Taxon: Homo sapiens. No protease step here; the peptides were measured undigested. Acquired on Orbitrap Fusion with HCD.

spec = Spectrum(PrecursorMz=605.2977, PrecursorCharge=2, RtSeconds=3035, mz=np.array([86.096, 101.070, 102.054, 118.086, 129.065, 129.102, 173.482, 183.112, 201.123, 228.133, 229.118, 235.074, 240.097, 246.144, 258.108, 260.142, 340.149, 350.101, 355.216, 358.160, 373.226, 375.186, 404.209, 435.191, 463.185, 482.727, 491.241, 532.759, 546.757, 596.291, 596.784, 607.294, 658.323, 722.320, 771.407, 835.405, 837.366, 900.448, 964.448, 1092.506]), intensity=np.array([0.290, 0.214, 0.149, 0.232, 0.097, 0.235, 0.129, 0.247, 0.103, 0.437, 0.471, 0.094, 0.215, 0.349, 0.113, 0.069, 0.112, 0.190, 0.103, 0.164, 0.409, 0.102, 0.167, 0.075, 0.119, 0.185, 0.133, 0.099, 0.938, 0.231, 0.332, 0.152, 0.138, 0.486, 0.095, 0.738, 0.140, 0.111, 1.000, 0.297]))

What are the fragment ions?
b8 964.448; b9++ 546.757; b7 835.405; b6 722.320; y2-NH3 229.118; y2-H2O 228.133; b3 373.226; y2 246.144; prec-NH3++ 596.784; b9 1092.506; L/I immonium 86.096; internal IS-H2O 183.112; y1 118.086; prec-H2O++ 596.291; internal EQ-H2O 240.097; Q immonium 101.070; internal SM(ox)D 350.101; b8++ 482.727; y3-NH3 358.160; b5 607.294; E immonium 102.054; y7 837.366; b6-CH4SO 658.323; internal ISM(ox)D 463.185; internal EQ 258.108; b8-CH4SO 900.448; internal IS 201.123; b3-H2O 355.216; y3 375.186; b7-CH4SO 771.407; internal SM(ox) 235.074; b2 260.142

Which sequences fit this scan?
KMISM(ox)DIEQV (prob. 0.99)